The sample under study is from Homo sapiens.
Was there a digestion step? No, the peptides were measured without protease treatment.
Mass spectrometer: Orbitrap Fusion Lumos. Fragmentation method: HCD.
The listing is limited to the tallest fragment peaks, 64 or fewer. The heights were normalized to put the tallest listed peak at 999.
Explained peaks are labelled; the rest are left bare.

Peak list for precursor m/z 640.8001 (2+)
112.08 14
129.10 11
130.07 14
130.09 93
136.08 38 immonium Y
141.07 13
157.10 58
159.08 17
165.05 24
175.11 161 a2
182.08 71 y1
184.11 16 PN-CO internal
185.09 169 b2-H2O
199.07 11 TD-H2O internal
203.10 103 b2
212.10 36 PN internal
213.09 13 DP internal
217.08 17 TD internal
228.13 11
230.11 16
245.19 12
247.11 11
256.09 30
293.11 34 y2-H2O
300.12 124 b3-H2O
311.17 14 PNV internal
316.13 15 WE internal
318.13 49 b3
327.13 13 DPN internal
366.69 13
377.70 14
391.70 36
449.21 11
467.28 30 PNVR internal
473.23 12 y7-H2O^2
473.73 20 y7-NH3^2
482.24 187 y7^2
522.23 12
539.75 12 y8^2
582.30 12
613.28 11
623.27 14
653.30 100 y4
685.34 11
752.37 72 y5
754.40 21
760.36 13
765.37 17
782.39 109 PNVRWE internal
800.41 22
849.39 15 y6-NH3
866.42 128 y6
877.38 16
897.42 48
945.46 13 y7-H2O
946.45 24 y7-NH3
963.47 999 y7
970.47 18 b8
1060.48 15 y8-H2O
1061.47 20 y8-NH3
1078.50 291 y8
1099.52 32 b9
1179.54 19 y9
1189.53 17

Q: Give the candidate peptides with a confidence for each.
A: {"TTDPNVRWEY": 0.99}